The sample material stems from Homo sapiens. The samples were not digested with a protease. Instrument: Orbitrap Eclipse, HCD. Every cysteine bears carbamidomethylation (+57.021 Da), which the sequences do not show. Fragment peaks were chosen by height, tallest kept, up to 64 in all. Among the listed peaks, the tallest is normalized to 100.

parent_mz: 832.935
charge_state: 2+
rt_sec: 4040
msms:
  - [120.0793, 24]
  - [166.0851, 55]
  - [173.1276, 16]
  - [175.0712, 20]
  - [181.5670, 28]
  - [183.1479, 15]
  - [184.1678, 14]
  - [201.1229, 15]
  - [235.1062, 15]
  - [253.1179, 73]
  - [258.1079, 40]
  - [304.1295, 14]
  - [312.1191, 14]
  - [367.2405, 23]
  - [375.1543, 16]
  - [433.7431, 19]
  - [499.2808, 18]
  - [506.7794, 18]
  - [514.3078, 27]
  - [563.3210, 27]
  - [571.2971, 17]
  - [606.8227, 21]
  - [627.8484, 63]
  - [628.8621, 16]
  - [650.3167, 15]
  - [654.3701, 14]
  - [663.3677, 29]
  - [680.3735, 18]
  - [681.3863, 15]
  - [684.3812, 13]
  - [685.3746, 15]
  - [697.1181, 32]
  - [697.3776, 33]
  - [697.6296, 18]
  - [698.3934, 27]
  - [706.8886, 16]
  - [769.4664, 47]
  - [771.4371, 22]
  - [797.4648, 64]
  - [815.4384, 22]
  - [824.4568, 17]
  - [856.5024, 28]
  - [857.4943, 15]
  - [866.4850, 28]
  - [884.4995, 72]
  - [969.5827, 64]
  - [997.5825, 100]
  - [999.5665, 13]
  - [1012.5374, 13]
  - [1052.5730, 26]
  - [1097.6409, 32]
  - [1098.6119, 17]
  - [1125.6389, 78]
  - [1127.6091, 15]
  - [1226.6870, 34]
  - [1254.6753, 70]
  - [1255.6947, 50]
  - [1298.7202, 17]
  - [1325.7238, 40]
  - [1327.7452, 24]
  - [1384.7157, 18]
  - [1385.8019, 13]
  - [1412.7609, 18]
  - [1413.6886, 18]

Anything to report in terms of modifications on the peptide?
No reportable modification.

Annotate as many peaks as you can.
120.0793 → Imm-F
166.0851 → y1
173.1276 → internal SL-CO
175.0712 → internal SS
183.1479 → a2
201.1229 → internal SL
235.1062 → y2-H2O
253.1179 → y2
258.1079 → internal QE
367.2405 → b3
433.7431 → b8-H2O^2
514.3078 → b4
563.3210 → b10^2
627.8484 → b11^2
654.3701 → b12-H2O^2
663.3677 → b12^2
684.3812 → internal PRFPSV
698.3934 → b6
706.8886 → b13^2
769.4664 → a7
797.4648 → b7
856.5024 → a8
866.4850 → b8-H2O
884.4995 → b8
969.5827 → a9
997.5825 → b9
1097.6409 → a10
1125.6389 → b10
1226.6870 → a11
1254.6753 → b11
1325.7238 → b12
1412.7609 → b13

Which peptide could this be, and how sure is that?
LPRFPSVSLQEASSF (almost certain)

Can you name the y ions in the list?
y1 and y2.